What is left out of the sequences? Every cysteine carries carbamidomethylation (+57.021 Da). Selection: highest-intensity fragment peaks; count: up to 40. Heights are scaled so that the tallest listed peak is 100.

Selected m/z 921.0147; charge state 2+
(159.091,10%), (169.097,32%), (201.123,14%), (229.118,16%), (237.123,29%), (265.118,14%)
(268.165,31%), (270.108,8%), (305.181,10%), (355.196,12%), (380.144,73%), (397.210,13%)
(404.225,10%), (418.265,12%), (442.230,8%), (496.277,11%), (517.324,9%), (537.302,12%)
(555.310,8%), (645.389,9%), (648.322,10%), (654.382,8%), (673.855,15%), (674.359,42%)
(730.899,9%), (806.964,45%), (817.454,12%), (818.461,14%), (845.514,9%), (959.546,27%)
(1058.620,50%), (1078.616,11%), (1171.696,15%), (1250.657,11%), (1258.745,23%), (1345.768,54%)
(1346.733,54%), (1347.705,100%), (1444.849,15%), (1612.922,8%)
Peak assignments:
201.123	a2
229.118	b2
268.165	int(PAV)
305.181	y3
355.196	int(PAVS)
397.210	b4
418.265	y4
442.230	int(PAVSS)
496.277	b5
517.324	y5
555.310	int(PAVSSI)
645.389	y6
806.964	y16++
845.514	y8
959.546	y9
1058.620	y10
1171.696	y11
1258.745	y12
1345.768	y13
1444.849	y14
1612.922	y16
Candidates, best first:
1) VEPAVSSIVNSIQVLASK, 0.99
Chemical formula: C81H141N21O27; Intensity explained: 46%; Bond coverage: 12 of 17; Precursor neutral mass: 1840.015 Da; Residues whose order the peaks leave open: V1-E2, P3-A4, S11-I12, A16-K18

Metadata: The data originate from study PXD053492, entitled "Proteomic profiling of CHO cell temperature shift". The material is from Cricetulus griseus. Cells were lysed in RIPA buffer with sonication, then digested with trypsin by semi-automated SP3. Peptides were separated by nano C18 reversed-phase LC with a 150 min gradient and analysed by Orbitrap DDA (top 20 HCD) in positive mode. Conditions of this sample: strain: CHO-K1 (monoclonal antibody producing); material: cells; medium: SFM-II; treatment: temperature shift to 31 °C. Digestion protease: trypsin. The instrument was Orbitrap Eclipse, and the fragmentation method was HCD.